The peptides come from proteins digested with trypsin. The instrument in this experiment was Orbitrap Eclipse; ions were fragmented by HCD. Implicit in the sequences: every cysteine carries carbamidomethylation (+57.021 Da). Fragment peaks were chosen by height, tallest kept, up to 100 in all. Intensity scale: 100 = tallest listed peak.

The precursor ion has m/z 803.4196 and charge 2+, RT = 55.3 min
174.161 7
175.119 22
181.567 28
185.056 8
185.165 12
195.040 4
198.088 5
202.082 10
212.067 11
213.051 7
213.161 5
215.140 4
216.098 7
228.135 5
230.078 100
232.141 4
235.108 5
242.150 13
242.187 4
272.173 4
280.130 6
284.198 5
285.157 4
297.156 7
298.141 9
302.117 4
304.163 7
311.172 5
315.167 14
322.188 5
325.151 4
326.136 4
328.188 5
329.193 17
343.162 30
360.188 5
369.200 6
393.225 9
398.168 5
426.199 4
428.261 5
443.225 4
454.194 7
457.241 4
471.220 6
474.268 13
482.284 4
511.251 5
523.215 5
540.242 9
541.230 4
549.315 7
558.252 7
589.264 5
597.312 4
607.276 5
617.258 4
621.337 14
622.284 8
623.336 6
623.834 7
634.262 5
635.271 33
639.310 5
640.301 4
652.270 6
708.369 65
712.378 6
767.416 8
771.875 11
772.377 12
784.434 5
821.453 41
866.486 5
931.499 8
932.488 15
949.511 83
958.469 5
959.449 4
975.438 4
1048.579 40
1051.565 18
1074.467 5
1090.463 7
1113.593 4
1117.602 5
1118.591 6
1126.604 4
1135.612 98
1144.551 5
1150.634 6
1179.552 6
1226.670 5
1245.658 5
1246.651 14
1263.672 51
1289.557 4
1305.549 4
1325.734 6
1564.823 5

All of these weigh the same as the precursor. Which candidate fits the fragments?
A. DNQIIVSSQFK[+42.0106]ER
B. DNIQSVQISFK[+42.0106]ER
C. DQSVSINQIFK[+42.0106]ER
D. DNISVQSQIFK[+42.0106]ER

The answer is B, DNIQSVQISFK[+42.0106]ER. The counts of b and y ions that match are 7 for A, 14 for B, 4 for C and 8 for D.

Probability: 99%
What each peak is:
* 175.12 = y1
* 304.16 = y2
* 474.27 = y3
* 621.34 = y4
* 708.37 = y5
* 821.45 = y6
* 949.51 = y7
* 1048.58 = y8
* 1135.61 = y9
* 1263.67 = y10
* 230.08 = b2
* 343.16 = b3
* 471.22 = b4
* 558.25 = b5
* 457.24 = y3-NH3
* 931.50 = y7-H2O
* 932.49 = y7-NH3
* 1117.60 = y9-H2O
* 1118.59 = y9-NH3
* 1245.66 = y10-H2O
* 1246.65 = y10-NH3
* 623.34 = y10-H2O++
* 212.07 = b2-H2O
* 213.05 = b2-NH3
* 325.15 = b3-H2O
* 326.14 = b3-NH3
* 454.19 = b4-NH3
* 540.24 = b5-H2O
* 541.23 = b5-NH3
* 639.31 = b6-H2O
* 640.30 = b6-NH3
* 202.08 = a2
* 315.17 = a3
* 443.23 = a4
* 198.09 = int(QS-H2O)
* 216.10 = int(QS)
* 228.14 = int(NI)
* 235.11 = int(SF)
* 242.15 = int(IQ)
* 623.83 = y10-H2O++ 13C